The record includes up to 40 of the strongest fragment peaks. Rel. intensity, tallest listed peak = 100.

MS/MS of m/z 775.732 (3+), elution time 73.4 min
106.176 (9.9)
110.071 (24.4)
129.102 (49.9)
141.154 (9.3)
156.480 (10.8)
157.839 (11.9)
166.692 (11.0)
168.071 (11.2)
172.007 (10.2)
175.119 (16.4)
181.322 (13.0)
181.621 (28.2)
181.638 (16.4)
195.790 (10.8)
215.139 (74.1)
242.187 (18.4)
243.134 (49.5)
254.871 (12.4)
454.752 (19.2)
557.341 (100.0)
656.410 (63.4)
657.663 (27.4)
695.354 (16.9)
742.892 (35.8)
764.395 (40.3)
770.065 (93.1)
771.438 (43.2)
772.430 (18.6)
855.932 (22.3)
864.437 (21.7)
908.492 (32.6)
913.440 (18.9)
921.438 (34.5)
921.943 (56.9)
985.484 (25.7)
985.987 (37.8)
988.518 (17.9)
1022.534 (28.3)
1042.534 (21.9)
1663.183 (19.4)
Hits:
  EILKDQDINFSNHDVPLTAR: fairly confident, 90%
Calculated monoisotopic mass: 2324.1761 Da
Explained intensity: 61%
Backbone bonds with an ion: 9 of 19
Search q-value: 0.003
Order not fixed by the main ion series: E1-I2, D5-S11, P16-A19
Identified fragments:
106.176 (9.9) [?]
110.071 (24.4) [immonium H]
129.102 (49.9) [?]
141.154 (9.3) [?]
156.480 (10.8) [?]
157.839 (11.9) [?]
166.692 (11.0) [?]
168.071 (11.2) [?]
172.007 (10.2) [?]
175.119 (16.4) [y1]
181.322 (13.0) [?]
181.621 (28.2) [?]
181.638 (16.4) [?]
195.790 (10.8) [?]
215.139 (74.1) [a2]
242.187 (18.4) [int LK]
243.134 (49.5) [b2]
254.871 (12.4) [?]
454.752 (19.2) [y8^2]
557.341 (100.0) [y5]
656.410 (63.4) [y6]
657.663 (27.4) [?]
695.354 (16.9) [?]
742.892 (35.8) [?]
764.395 (40.3) [?]
770.065 (93.1) [prec-NH3^3]
771.438 (43.2) [y7]
772.430 (18.6) [?]
855.932 (22.3) [?]
864.437 (21.7) [?]
908.492 (32.6) [y8]
913.440 (18.9) [?]
921.438 (34.5) [y16^2]
921.943 (56.9) [y16^2 M+1]
985.484 (25.7) [y17^2]
985.987 (37.8) [y17^2 M+1]
988.518 (17.9) [?]
1022.534 (28.3) [y9]
1042.534 (21.9) [?]
1663.183 (19.4) [?]

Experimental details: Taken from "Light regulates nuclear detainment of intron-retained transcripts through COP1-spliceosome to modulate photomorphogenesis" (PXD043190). Organism of origin: Arabidopsis thaliana. Enzyme: trypsin. How were the spectra acquired? On Orbitrap Fusion, using HCD.